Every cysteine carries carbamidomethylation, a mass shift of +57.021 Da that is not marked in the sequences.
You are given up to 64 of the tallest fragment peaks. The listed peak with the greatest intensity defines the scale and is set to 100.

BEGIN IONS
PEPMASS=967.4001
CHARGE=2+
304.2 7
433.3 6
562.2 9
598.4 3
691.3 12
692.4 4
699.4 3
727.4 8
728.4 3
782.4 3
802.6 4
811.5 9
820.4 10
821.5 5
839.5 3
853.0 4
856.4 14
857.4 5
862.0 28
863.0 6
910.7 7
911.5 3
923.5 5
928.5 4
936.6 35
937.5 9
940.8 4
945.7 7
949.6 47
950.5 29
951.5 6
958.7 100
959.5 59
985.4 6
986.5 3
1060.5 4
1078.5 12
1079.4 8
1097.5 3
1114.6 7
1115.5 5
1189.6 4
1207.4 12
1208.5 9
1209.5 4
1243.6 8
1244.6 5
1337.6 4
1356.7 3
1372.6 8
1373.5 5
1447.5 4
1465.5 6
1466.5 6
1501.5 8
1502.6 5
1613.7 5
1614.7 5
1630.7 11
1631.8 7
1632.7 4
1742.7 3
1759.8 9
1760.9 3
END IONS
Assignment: NPTREEEEEEEEEER
Match confidence: 99%
Could also be: none close
Elemental formula: C75H116N22O38
Theoretical neutral mass: 1932.7821 Da
Error: +1.8 ppm
Intensity explained: 74%
Bond coverage: 13 of 14
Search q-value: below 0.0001
Observed mass: 1932.786 Da
Marked peaks:
mz,ion
304.2,y2
433.3,y3
562.2,y4
598.4,b5
691.3,y5
692.4,y5 isotope
699.4,a6
727.4,b6
728.4,b6 isotope
811.5,y12++
820.4,y6
821.5,y6 isotope
839.5,b7-NH3
856.4,b7
857.4,b7 isotope
862.0,y13++
949.6,y7
950.5,y7 isotope
958.7,parent-H2O++
985.4,b8
986.5,b8 isotope
1060.5,y8-H2O
1078.5,y8
1079.4,y8 isotope
1097.5,b9-NH3
1114.6,b9
1115.5,b9 isotope
1189.6,y9-H2O
1207.4,y9
1208.5,y9 isotope
1243.6,b10
1244.6,b10 isotope
1372.6,b11
1373.5,b11 isotope
1447.5,y11-H2O
1465.5,y11
1466.5,y11 isotope
1501.5,b12
1502.6,b12 isotope
1613.7,b13-NH3
1614.7,b13-NH3 isotope
1630.7,b13
1631.8,b13 isotope
1742.7,b14-NH3
1759.8,b14
1760.9,b14 isotope

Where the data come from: The biological material was derived from Magallana gigas. Conditions of this sample: material: gill mitochondria; extract: phosphoprotein-enriched mitochondrial proteins. Protein digestion was performed with trypsin. Expect fragment mass errors of up to 0.5 m/z.